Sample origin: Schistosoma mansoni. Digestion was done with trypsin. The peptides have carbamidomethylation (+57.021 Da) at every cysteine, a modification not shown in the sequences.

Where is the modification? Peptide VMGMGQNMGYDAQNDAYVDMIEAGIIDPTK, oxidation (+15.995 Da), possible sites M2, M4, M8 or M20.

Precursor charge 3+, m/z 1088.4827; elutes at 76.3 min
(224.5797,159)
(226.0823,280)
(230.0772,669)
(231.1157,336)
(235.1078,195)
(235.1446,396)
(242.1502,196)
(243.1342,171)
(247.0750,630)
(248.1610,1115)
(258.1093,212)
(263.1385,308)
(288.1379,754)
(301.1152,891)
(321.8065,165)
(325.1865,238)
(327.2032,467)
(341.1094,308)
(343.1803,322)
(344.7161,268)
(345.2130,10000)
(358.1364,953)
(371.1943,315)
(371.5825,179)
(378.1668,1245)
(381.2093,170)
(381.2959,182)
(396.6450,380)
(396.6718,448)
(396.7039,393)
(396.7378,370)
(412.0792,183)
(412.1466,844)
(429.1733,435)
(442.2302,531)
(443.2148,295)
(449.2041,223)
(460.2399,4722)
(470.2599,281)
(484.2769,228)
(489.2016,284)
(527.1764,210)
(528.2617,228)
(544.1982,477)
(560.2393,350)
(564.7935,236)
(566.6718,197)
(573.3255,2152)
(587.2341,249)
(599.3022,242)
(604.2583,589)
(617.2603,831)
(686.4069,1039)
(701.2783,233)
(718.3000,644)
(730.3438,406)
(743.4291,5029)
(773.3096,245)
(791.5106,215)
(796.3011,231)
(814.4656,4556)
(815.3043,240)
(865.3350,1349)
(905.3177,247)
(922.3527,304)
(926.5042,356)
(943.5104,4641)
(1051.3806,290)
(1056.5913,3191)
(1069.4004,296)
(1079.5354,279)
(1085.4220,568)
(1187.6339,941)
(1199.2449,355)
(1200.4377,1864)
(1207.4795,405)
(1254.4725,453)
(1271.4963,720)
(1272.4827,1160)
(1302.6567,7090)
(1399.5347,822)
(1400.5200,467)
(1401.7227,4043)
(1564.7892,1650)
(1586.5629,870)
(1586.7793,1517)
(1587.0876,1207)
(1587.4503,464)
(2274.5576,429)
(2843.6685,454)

What is seen for b6 at 604.2583 and b7 at 718.3000 fits M8 and does not fit M4. M8 accounts for b3 at 288.1379, b6 at 604.2583 and b7 at 718.3000, which M2 cannot do. The evidence from b11 at 1200.4377, y12 at 1302.6567 and y13 at 1401.7227 fits M8 and not M20. Result: site M8, VMGMGQNM(+15.99)GYDAQNDAYVDMIEAGIIDPTK.

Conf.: 99%
Labelled peaks:
* 345.2130 = y3
* 1302.6567 = y12
* 743.4291 = y7
* 460.2399 = y4
* 943.5104 = y9
* 814.4656 = y8
* 1401.7227 = y13
* 1056.5913 = y10
* 573.3255 = y5
* 1200.4377 = b11
* 1564.7892 = y14
* 865.3350 = b8
* 378.1668 = internal YVD
* 248.1610 = y2
* 686.4069 = y6
* 358.1364 = internal QND
* 1187.6339 = y11
* 301.1152 = internal NDA
* 1399.5347 = b13
* 288.1379 = b3
* 1271.4963 = b12
* 230.0772 = internal ND
* 718.3000 = b7
* 247.0750 = internal DM
* 604.2583 = b6
* 1085.4220 = b10
* 442.2302 = y4-H2O
* 327.2032 = y3-H2O
* 429.1733 = internal DAQN
* 1207.4795 = b12-CH4SO
* 235.1446 = internal YV-CO
* 231.1157 = b2
* 371.1943 = internal IEAG
* 263.1385 = internal YV
* 922.3527 = b9
* 443.2148 = y4-NH3
* 489.2016 = internal DMIE
* 587.2341 = b6-NH3
* 701.2783 = b7-NH3
* 449.2041 = internal DAYV
* 258.1093 = internal EAG
* 242.1502 = internal AGI
* 235.1078 = internal AY
* 243.1342 = internal IE